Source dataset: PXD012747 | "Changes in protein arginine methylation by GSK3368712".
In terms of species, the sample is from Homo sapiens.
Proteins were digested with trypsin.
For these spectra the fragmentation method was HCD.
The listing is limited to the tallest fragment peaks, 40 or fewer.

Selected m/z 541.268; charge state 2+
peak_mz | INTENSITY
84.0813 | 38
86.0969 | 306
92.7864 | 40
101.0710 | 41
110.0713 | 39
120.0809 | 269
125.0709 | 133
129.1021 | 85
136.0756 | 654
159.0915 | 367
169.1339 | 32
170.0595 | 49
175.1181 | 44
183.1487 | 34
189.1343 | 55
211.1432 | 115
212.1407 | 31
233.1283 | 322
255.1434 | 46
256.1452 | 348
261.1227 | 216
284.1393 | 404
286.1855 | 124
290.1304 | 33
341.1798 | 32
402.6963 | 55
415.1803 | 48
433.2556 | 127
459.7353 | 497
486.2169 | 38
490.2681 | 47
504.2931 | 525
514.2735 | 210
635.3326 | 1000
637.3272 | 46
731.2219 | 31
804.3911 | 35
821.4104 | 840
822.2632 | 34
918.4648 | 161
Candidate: YPWMAFPR(me)
Confidence: confident, 99%
Elemental formula: C54H72N12O10S | Calculated monoisotopic mass: 1080.5215 Da | Intensity explained: 81% | Backbone bonds with an ion: 7 of 7 | Protein's organism: Homo sapiens
Fragment ions: 120.0809: immonium F; 136.0756: immonium Y; 159.0915: immonium W; 189.1343: y1; 233.1283: a2; 256.1452: int PW-CO; 261.1227: b2; 284.1393: int PW; 286.1855: y2; 402.6963: y6-NH3 2+; 415.1803: int PWM; 433.2556: y3; 459.7353: y7 2+; 486.2169: int PWMA; 504.2931: y4; 635.3326: y5; 804.3911: y6-NH3; 821.4104: y6; 918.4648: y7